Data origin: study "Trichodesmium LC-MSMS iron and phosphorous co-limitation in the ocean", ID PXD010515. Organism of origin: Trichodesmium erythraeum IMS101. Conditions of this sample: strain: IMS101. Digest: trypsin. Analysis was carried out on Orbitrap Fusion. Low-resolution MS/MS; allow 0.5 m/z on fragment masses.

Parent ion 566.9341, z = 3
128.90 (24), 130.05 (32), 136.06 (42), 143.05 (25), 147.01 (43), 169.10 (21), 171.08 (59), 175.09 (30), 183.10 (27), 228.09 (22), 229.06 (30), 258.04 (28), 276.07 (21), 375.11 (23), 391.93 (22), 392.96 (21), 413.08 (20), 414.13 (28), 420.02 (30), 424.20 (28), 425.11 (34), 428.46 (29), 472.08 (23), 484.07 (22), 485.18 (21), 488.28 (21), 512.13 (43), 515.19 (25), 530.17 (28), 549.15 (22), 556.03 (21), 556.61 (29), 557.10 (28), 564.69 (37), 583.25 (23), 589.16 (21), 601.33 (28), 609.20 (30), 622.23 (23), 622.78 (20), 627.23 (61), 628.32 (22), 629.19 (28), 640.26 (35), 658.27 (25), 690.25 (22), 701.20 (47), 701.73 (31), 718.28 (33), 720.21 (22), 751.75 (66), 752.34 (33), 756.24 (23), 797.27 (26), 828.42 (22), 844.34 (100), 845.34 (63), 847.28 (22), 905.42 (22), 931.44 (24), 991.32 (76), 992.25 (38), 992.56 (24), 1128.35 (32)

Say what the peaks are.
175.09,y1
425.11,y3
512.13,y4
640.26,y5
844.34,y7
991.32,y8
1128.35,y9
564.69,y9++
658.27,y11++
701.20,y12++
751.75,y13++
428.46,b8++
530.17,b10++
690.25,b7-H2O
169.10,a2
622.23,y10++ or y5-H2O
629.19,b12-NH3++ or b12-H2O++
136.06,Imm-Y
845.34,y7 iso1
992.25,y8 iso1

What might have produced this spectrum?
VPTSADHFGFQSSYR 0.99